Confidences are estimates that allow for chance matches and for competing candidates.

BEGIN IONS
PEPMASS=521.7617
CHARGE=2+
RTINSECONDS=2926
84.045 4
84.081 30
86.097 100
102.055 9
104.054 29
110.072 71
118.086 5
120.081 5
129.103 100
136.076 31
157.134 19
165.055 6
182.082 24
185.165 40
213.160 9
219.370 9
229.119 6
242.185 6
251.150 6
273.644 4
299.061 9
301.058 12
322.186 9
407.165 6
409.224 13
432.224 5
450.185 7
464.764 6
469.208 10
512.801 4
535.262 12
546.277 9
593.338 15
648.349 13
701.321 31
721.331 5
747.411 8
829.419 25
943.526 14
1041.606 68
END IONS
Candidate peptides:
#1 AIHSLAHMY	95%
Formula: C47H71N13O12S
Calculated monoisotopic mass: 1041.5066 Da
Share of listed intensity explained: 41%
Protein match: Kelch-like protein 11 (KLHL11, Q9NVR0)
Protein positions: 207-215
Taxon: Homo sapiens
Stretches of unproven order: A1-H3, L5-A6, H7-M8
Peak assignments: 182.082 y1, 450.185 y3, 721.331 y6, 322.186 b3, 409.224 b4, 593.338 b6, 157.134 a2, 251.150 internal IH, 86.097 immonium L/I, 104.054 immonium M, 110.072 immonium H, 136.076 immonium Y

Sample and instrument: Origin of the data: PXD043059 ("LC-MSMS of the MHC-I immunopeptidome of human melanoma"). The biological source of the sample is Homo sapiens. Conditions of this sample: extract: MHC class I immunoprecipitated peptides. The peptides were not produced by a protease digestion step. The instrument in this experiment was orbitrap.